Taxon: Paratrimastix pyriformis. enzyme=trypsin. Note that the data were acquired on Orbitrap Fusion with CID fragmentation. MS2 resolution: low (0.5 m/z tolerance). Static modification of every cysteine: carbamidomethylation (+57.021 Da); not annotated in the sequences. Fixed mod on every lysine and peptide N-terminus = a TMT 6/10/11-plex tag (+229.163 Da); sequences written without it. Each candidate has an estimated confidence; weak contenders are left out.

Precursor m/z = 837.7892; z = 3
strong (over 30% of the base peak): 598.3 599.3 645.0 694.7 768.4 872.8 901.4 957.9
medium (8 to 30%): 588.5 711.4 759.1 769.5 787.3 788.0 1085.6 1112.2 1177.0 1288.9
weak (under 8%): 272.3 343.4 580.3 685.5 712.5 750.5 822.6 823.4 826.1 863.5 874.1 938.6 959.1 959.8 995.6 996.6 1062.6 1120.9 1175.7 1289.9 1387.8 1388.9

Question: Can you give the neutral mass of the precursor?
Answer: 2510.346 Da, which is the difference m/z − 1.00728 multiplied by 3.

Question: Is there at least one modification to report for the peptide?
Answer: Modifications to report: none.

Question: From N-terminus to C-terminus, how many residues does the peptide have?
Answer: It has 23 residues.

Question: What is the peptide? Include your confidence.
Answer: TGTLTDDELLVEGVAGLPGTAPR
Estimated confidence: 0.99

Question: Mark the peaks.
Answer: {"y(2)": 272.3, "y(3)": 343.4, "y(6)": 598.3, "y(7)": 711.4, "y(8)": 768.4, "y(10)": 938.6, "y(11)": 995.6, "b(9)": 1175.7, "b(9)++": 588.5, "b(10)": 1288.9, "b(10)++": 645.0, "b(11)": 1387.8, "b(11)++": 694.7, "b(12)++": 759.1, "b(13)++": 787.3, "b(15)++": 872.8, "b(16)++": 901.4, "b(17)++": 957.9, "b(21)++": 1120.9, "y(6)-H2O": 580.3, "y(9)-NH3": 822.6, "b(15)-H2O++": 863.5, "y(6) M+1": 599.3, "y(7) M+1": 712.5, "y(8) M+1": 769.5, "y(11) M+1": 996.6, "b(10) M+1": 1289.9}

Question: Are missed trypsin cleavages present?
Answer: No missed sites.

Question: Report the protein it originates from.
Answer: Ion-transporting P-type ATPase (PAPYR_4941, A0ABQ8UL26), residues 504 to 526.